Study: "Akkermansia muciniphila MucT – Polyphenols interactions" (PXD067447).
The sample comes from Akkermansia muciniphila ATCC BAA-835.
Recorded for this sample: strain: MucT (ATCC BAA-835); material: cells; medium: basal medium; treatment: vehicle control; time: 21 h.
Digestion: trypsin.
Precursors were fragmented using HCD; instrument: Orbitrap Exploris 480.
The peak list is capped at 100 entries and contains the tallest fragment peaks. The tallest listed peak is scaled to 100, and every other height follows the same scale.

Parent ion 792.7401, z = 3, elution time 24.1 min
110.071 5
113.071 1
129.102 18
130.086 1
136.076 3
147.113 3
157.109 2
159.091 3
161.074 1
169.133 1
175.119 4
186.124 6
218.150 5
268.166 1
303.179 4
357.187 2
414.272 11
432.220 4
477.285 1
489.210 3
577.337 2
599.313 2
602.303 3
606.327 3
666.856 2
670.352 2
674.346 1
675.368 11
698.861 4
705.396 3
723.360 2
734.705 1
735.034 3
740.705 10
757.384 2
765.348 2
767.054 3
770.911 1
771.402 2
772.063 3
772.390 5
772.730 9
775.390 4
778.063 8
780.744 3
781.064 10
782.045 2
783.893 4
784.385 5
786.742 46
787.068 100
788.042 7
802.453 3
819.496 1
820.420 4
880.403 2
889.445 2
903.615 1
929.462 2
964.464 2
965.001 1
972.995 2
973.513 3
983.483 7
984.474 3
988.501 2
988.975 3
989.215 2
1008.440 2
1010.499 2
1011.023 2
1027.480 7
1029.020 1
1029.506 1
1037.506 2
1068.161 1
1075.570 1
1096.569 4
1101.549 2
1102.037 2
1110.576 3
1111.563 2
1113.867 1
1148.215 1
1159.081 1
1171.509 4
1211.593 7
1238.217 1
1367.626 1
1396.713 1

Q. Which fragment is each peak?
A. 175.119 is y1, 303.179 is y3, 432.220 is y4, 674.346 is y6, 775.390 is y7, 675.368 is y11²⁺, 889.445 is y15²⁺, 740.705 is y19³⁺, 357.187 is b3, 599.313 is b5, 670.352 is b6, 784.385 is b7, 1027.480 is b9, 723.360 is b12²⁺, 972.995 is b16²⁺, 1037.506 is b17²⁺, 1101.549 is b19²⁺, 157.109 is y1-H2O, 757.384 is y7-H2O, 666.856 is y11-NH3²⁺, 1102.037 is y19-NH3²⁺, 786.742 is precursor-H2O³⁺, 787.068 is precursor-NH3³⁺, 136.076 is imm(Y)

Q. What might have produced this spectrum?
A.
1) RAELEANQDYVRRTLEEGAR (99%)